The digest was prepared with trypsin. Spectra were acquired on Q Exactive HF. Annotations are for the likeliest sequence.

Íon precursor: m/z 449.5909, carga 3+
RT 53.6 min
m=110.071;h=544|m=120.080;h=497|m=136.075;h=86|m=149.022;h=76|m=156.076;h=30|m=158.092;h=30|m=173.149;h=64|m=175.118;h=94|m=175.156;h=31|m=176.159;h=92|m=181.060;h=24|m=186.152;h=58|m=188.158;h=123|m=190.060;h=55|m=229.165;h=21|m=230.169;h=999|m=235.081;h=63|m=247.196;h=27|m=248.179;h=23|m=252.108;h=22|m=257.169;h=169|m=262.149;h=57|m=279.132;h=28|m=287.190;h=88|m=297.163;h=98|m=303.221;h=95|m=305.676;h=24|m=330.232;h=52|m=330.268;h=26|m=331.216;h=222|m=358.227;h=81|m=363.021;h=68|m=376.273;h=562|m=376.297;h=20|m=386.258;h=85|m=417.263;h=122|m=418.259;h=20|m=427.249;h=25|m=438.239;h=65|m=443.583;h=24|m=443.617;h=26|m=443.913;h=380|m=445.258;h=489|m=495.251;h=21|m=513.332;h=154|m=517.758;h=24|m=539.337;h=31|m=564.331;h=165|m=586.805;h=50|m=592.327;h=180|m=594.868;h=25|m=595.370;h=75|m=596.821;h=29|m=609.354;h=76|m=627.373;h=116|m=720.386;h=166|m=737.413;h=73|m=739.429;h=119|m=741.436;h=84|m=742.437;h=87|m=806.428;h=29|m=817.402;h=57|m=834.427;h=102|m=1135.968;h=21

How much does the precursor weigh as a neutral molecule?
Neutral mass: 1345.751 Da; formula: (m/z − 1.00728) × 3.

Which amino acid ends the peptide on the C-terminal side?
The residue is lysine (K).

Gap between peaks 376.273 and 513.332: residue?
The gap comes to 137.059. The residue that fits is histidine (H), residue mass 137.059.

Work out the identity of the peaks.
ion	m/z
y1	376.273
y2	513.332
y2^2	257.169
y3	627.373
b1	331.216
b2	445.258
b3	592.327
b4	720.386
b5	834.427
y3-NH3^2	305.676
b2-H2O	427.249
b5-NH3	817.402
a1	303.221
a2	417.263
a3	564.331
a5	806.428
parent-H2O^3	443.583
parent-NH3^3	443.913
internal NH	252.108
imm(H)	110.071
imm(F)	120.080
cleaved tag	230.169

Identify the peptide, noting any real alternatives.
{"(+229.16)-TNFQNHK(+229.16)": "99%"}

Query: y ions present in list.
y1, y2 and y3.

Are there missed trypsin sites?
There are none.

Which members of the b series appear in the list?
b1, b2, b3, b4 and b5.